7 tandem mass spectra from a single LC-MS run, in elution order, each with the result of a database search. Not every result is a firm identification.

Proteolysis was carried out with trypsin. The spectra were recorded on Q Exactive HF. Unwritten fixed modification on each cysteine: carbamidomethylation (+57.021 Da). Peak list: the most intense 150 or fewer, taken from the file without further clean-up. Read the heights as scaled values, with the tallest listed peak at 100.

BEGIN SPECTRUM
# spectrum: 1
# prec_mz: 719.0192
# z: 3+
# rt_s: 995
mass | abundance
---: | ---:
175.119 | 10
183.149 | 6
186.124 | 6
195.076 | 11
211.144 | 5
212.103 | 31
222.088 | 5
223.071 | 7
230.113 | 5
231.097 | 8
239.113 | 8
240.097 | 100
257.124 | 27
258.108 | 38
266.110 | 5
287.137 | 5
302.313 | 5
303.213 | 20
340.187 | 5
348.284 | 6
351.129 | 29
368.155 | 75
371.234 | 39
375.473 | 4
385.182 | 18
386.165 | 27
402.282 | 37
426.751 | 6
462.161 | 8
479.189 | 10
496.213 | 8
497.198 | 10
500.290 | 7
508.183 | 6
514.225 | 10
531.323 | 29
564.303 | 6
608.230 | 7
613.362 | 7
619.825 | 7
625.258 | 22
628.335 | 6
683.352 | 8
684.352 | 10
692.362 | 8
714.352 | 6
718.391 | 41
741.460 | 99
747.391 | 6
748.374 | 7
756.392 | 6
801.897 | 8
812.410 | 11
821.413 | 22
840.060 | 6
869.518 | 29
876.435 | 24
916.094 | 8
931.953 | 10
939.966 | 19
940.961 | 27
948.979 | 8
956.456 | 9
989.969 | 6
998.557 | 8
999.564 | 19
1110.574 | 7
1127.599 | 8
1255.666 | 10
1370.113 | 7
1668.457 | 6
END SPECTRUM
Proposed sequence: EQQQEQQQEEQPLEVRK isolated at M+1 - 60%; or EQQQEEQQEEQPLEVRK - 30%
More than one sequence is compatible with the scan.
Neutral mass: 2154.036 Da (M+1 peak)
Peak identities for the first candidate: b2-H2O = 240.097, y6 = 741.460, b3-H2O = 368.155, y6²⁺ = 371.234, b2 = 258.108, y3 = 402.282, y4 = 531.323, y7 = 869.518, int(QQ) = 257.124, b3 = 386.165, y14-NH3²⁺ = 876.435, b5-H2O = 625.258, y2 = 303.213, y8 13C = 999.564, y15-H2O²⁺ = 939.966, int(QQQ) = 385.182, b4-NH3 = 497.198, y10 = 1255.666, b4 = 514.225, y8 = 998.557, y9 = 1127.599, b4-H2O = 496.213, y11²⁺ = 692.362, y15²⁺ = 948.979, y11-H2O²⁺ = 683.352, y9-NH3 = 1110.574, y10-NH3²⁺ = 619.825, y10²⁺ = 628.335, y9²⁺ = 564.303, y12²⁺ = 756.392, y7-NH3²⁺ = 426.751, y12-H2O²⁺ = 747.391, int(PL-CO) = 183.149, int(PLE) = 340.187, a2 = 230.113, int(PL) = 211.144

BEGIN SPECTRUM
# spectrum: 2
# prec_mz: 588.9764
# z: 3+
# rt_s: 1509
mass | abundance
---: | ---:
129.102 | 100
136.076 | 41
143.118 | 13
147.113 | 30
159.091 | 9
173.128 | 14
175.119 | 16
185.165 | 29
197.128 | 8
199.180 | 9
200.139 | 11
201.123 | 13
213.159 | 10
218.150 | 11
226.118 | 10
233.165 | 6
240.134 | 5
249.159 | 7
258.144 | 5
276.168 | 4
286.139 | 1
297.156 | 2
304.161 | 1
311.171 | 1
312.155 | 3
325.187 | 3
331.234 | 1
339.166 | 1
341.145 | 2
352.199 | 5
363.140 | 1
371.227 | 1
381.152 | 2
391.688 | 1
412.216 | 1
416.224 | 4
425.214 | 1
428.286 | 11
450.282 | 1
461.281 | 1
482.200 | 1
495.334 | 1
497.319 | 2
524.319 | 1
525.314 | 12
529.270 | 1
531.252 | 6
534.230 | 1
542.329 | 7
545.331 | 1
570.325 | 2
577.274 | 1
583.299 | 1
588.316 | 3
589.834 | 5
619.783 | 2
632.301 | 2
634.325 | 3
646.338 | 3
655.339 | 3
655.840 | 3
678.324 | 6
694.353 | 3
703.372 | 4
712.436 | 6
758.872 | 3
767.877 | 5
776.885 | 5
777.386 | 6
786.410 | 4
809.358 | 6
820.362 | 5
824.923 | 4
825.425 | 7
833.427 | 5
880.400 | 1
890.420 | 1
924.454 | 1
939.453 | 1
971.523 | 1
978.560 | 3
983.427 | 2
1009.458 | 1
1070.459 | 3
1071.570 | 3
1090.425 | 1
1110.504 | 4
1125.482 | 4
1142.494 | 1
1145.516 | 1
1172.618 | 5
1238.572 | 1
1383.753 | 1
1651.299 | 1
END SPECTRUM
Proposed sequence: VLNEHTTEEGINPIAK - 99%
Elemental formula: C76H125N21O27
Calculated mass: 1763.9054 Da
Precursor mass error: +1.1 ppm
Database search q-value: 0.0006
Neutral mass: 1763.907 Da
Peak identities: y1-H2O = 129.102, y1 = 147.113, a2 = 185.165, y2-NH3 = 201.123, y2 = 218.150, y2-H2O = 200.139, y4 = 428.286, b2 = 213.159, y5 = 542.329, b7-H2O = 777.386, y7 = 712.436, y11 = 1172.618, y14-H2O²⁺ = 767.877, y14²⁺ = 776.885, y15²⁺ = 833.427, b10 = 1110.504, b6 = 694.353, y12²⁺ 13C = 655.840, y10 = 1071.570, y12²⁺ = 655.339, int(INP) = 325.187, y12-H2O²⁺ = 646.338, int(NEH) = 381.152, b5²⁺ = 297.156, int(NEH-H2O) = 363.140, int(NEHT) = 482.200, b6-NH3²⁺ = 339.166, y3 = 331.234, parent-NH3³⁺ = 583.299

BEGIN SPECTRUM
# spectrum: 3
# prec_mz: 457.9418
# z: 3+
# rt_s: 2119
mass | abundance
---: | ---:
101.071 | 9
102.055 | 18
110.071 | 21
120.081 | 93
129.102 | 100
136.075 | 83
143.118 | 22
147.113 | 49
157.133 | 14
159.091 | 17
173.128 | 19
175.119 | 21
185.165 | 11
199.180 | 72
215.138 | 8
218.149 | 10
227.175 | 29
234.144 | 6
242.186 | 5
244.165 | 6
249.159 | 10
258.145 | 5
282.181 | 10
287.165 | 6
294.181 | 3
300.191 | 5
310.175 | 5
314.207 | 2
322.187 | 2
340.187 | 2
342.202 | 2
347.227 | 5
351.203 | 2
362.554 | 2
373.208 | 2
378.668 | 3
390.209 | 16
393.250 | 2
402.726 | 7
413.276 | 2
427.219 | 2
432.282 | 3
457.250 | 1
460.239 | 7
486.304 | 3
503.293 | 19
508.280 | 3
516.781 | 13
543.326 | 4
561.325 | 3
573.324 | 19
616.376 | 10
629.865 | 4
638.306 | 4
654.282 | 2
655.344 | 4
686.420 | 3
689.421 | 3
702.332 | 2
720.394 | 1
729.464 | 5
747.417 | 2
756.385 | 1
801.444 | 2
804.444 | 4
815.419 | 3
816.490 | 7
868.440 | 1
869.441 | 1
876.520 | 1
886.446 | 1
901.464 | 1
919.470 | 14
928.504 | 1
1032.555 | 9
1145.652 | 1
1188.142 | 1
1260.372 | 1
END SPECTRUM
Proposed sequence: ILILDDKETIAK - 99%
Elemental formula: C62H110N14O20
Calculated mass: 1370.8021 Da
Precursor mass error: +1.1 ppm
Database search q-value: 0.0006
Neutral mass: 1370.804 Da
Peak identities: y1-H2O = 129.102, a2 = 199.180, y1 = 147.113, b2 = 227.175, y10²⁺ = 573.324, E immonium = 102.055, y8 = 919.470, y9²⁺ = 516.781, y2 = 218.149, y9 = 1032.555, y8²⁺ = 460.239, y7²⁺ = 402.726, y7 = 804.444, y11²⁺ = 629.865, y5 = 561.325, y6 = 689.421, y4 = 432.282, y3-NH3 = 314.207, int(ILD) = 342.202, y8-H2O = 901.464

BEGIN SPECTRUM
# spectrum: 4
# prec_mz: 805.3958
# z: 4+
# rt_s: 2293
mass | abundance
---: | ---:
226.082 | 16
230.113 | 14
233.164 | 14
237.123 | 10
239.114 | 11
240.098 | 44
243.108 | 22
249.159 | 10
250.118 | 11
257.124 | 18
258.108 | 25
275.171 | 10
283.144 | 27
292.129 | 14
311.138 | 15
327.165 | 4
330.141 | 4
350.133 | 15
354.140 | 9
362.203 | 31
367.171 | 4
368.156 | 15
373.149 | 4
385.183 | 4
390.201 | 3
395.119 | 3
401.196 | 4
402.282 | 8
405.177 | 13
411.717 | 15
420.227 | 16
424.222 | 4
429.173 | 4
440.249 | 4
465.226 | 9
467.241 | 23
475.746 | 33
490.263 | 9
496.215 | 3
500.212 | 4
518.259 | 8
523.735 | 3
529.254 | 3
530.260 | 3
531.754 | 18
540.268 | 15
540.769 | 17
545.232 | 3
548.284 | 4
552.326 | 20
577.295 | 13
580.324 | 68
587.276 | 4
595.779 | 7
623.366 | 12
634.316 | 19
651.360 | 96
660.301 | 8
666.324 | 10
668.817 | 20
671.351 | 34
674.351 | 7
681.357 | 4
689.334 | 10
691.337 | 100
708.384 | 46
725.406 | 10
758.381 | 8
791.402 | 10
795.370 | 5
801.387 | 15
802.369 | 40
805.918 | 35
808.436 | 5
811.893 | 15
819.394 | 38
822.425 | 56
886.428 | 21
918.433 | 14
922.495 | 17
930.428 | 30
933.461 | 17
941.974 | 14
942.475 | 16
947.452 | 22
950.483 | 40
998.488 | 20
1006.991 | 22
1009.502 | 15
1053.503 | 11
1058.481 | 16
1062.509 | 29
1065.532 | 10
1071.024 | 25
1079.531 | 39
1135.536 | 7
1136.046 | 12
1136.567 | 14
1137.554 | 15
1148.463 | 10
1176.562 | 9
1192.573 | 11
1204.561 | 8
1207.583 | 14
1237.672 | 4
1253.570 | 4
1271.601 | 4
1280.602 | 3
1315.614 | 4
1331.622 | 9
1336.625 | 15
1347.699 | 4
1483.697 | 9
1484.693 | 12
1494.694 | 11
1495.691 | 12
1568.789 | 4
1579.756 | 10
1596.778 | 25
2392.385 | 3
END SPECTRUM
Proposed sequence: RFYLAGNQEQEFLKYQQQQQGGSQSQK - 99%
Elemental formula: C140H212N42O46
Calculated mass: 3217.5541 Da
Precursor mass error: +0.0 ppm
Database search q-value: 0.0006
Neutral mass: 3217.554 Da
Peak identities: y7 = 691.337, b5 = 651.360, b4 = 580.324, b7 = 822.425, b6 = 708.384, int(QE-H2O) = 240.098, b8 = 950.483, y8-NH3 = 802.369, b9 = 1079.531, y8 = 819.394, b8²⁺ = 475.746, y3 = 362.203, y9-NH3 = 930.428, b9-NH3 = 1062.509, int(FY-CO) = 283.144, int(QE) = 258.108, b13 = 1596.778, b3 = 467.241, y9 = 947.452, int(NQ) = 243.108, b11²⁺ = 668.817, a4 = 552.326, y6 = 634.316, b9-NH3²⁺ = 531.754, int(QQ) = 257.124, b9²⁺ 13C = 540.769, b8-NH3 = 933.461, a8 = 922.495, y16²⁺ 13C = 942.475, y10-NH3 = 1058.481, int(KYQ) = 420.227, b7²⁺ = 411.717, y14²⁺ = 811.893, b11 = 1336.625, b9²⁺ = 540.268, int(FY) = 311.138, y8-H2O = 801.387, int(YQ) = 292.129, int(QE-CO) = 230.113, y16²⁺ = 941.974, b18²⁺ = 1136.567, b10 = 1207.583, y5 = 577.295, int(QEF) = 405.177, a5 = 623.366, b12 13C = 1484.693, y13 13C = 1495.691, y13 = 1494.694, y12²⁺ = 666.324, y2 = 275.171, y4-NH3²⁺ = 237.123, b13-NH3 = 1579.756, b12 = 1483.697, y12 = 1331.622, y9-H2O²⁺ = 465.226, y4 = 490.263, b11-NH3²⁺ = 660.301, int(QEFL) = 518.259, b10-NH3²⁺ = 595.779, int(KYQQ) = 548.284, a13 = 1568.789, y8-H2O²⁺ = 401.196, int(QQQ) = 385.183, int(GNQE) = 429.173, int(NQEQ) = 500.212, int(FYL) = 424.222, int(QGGS) = 330.141, int(EFL) = 390.201, y10-H2O²⁺ = 529.254

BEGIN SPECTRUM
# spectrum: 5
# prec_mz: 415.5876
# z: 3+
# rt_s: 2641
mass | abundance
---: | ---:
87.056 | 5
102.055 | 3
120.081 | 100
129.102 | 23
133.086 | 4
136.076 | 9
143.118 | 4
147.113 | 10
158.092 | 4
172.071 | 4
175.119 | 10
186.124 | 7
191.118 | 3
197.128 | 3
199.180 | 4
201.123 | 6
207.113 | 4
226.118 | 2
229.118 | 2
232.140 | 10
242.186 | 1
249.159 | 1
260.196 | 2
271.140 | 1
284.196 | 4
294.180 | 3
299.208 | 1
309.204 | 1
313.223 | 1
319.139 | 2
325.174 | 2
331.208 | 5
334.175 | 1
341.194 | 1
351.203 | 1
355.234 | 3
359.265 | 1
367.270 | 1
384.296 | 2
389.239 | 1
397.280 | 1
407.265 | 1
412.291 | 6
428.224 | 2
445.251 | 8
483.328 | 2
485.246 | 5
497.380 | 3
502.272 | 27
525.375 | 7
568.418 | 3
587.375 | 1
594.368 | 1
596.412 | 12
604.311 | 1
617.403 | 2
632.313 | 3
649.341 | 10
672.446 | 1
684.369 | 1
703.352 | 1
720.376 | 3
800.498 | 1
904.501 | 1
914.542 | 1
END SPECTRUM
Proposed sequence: KLGILAFGNVGR - 99%
Elemental formula: C57H97N17O14
Calculated mass: 1243.7401 Da
Precursor mass error: +0.7 ppm
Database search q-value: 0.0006
Neutral mass: 1243.741 Da
Peak identities: F immonium = 120.081, y5 = 502.272, b6 = 596.412, y1 = 175.119, y2 = 232.140, y6 = 649.341, y4 = 445.251, b5 = 525.375, b4 = 412.291, N immonium = 87.056, y3 = 331.208, y5-NH3 = 485.246, y1-NH3 = 158.092, int(GN) = 172.071, int(LGI) = 284.196, int(GILA) = 355.234, a6 = 568.418, a5 = 497.380, y6-NH3 = 632.313, y7 = 720.376, a4 = 384.296, y4-NH3 = 428.224, int(FGN) = 319.139, y6²⁺ = 325.174, b2 = 242.186, int(GNV) = 271.140, b3 = 299.208, int(LGIL) = 397.280, b9 = 914.542, y7-NH3 = 703.352, b8 = 800.498

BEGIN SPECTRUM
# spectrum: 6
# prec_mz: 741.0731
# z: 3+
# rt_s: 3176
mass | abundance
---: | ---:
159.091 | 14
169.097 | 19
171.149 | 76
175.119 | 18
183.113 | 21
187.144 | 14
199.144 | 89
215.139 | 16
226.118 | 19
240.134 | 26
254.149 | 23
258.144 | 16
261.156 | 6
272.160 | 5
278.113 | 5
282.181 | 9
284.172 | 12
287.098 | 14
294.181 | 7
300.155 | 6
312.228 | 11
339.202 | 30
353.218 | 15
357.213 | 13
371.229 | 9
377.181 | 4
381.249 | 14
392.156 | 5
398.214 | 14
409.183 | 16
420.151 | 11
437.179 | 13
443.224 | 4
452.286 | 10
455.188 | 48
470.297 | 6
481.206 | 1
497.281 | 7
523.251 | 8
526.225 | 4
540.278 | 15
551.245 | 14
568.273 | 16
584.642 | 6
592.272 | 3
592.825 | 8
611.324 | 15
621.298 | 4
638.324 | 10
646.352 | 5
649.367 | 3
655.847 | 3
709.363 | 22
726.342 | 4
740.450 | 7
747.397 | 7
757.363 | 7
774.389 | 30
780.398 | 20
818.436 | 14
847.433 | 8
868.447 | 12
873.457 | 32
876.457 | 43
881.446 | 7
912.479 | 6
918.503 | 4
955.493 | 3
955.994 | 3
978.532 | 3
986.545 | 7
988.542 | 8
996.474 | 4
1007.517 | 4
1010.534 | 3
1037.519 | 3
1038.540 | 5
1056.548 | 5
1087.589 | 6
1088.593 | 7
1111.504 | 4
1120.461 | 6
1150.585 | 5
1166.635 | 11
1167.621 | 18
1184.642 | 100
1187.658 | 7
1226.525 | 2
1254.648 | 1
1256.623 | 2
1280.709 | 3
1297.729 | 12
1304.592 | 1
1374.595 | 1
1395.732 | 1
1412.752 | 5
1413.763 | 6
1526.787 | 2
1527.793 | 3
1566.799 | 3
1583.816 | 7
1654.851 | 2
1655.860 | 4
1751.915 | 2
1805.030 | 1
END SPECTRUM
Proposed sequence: VVISAPAGNDLPTIVYNVNHK - 99%
Elemental formula: C100H161N27O30
Calculated mass: 2220.1903 Da
Precursor mass error: +3.2 ppm
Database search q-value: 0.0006
Neutral mass: 2220.197 Da
Peak identities: y10 = 1184.642, b2 = 199.144, a2 = 171.149, int(PAGND) = 455.188, y16²⁺ = 876.457, y7 = 873.457, y6 = 774.389, int(APA) = 240.134, int(ISA-H2O) = 254.149, int(AP) = 169.097, int(PAG) = 226.118, y10-NH3 = 1167.621, int(TI) = 215.139, int(PAGNDL) = 568.273, y5 = 611.324, y3 = 398.214, int(TI-CO) = 187.144, b4-H2O = 381.249, int(GND) = 287.098, y11 = 1297.729, y2 = 284.172, b3 = 312.228, y10-H2O = 1166.635, b5-H2O = 452.286, int(VISA) = 371.229, y10²⁺ = 592.825, y14 = 1583.816, y4 = 497.281, y6-NH3 = 757.363, y9 13C = 1088.593, y8 = 986.545, y9 = 1087.589, b5 = 470.297, y12 13C = 1413.763, int(YN) = 278.113, int(ISA) = 272.160, y12 = 1412.752, int(VYN) = 377.181, y18²⁺ 13C = 955.994, y18²⁺ = 955.493, y11-NH3 = 1280.709, y11²⁺ = 649.367, y14-NH3 = 1566.799, y15 = 1654.851, y13 = 1526.787, y16 = 1751.915, y12-NH3 = 1395.732

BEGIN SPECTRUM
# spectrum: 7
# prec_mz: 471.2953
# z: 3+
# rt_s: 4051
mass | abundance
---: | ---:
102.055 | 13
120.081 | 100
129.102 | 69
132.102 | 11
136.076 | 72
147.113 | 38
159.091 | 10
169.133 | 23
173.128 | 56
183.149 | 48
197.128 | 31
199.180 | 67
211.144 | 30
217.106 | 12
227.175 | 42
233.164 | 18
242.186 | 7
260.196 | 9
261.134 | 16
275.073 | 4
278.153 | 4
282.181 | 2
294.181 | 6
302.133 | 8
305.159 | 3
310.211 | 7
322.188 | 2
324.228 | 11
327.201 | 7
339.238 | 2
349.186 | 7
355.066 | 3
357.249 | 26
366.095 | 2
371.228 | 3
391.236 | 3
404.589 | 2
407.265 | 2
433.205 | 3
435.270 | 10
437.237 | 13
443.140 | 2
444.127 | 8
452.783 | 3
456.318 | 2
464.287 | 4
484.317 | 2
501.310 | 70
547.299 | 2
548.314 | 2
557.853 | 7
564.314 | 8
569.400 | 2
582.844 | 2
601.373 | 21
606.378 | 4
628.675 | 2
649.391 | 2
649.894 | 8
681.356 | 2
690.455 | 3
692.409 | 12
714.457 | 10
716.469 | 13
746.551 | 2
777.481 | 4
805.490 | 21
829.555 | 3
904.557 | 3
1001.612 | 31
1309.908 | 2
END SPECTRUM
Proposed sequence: ISPLPVLKEIFR - 99%
Elemental formula: C68H114N16O16
Calculated mass: 1410.8599 Da
Precursor mass error: +3.0 ppm
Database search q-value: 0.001
Neutral mass: 1410.864 Da
Peak identities: F immonium = 120.081, y8²⁺ = 501.310, a2 = 173.128, y8 = 1001.612, y6 = 805.490, E immonium = 102.055, y5 = 692.409, y3 = 435.270, y11²⁺ = 649.894, y4 = 564.314, int(LPV) = 310.211, y9²⁺ = 557.853, y10²⁺ = 606.378, y7²⁺ = 452.783, y2-NH3 = 305.159, int(LKE) = 371.228, y7 = 904.557, int(PLPV) = 407.265, y2 = 322.188, y10³⁺ = 404.589